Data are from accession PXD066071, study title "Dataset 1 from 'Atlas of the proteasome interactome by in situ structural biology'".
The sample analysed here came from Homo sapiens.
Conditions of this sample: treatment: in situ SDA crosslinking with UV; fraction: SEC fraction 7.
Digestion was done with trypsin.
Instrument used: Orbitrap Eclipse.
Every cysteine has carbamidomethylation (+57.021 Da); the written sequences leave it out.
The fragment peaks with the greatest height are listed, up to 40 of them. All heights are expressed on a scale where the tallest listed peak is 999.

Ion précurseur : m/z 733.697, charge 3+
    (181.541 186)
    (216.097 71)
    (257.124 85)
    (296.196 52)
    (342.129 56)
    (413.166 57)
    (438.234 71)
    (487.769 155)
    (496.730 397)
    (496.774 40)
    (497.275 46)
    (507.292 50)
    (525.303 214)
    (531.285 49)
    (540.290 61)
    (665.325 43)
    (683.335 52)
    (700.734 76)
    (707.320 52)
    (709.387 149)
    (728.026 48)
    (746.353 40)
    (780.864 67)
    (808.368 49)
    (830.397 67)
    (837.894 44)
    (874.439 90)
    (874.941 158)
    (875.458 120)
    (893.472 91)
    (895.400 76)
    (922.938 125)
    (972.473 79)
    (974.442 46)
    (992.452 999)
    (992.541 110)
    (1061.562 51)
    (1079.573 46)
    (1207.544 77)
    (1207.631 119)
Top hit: PVVTQPSPSVSQPSTSQSEEK
Match confidence: confident
PTMs: none | Monoisotopic mass: 2198.0703 Da | Backbone bonds with an ion: 10 of 20 | Species: Homo sapiens
Explained peaks: 216.097 -> int(SQ) | 296.196 -> b3 | 496.730 -> y9^2 | 507.292 -> b5-18 | 525.303 -> b5 | 707.320 -> y6 | 709.387 -> b7 | 728.026 -> p-17^3 | 808.368 -> y7 | 837.894 -> y16^2 | 875.458 -> b9-18 | 893.472 -> b9 | 895.400 -> y8 | 974.442 -> y9-18 | 992.452 -> y9 | 992.541 -> b10 | 1061.562 -> b11-18 | 1079.573 -> b11 | 1207.544 -> y11 | 1207.631 -> b12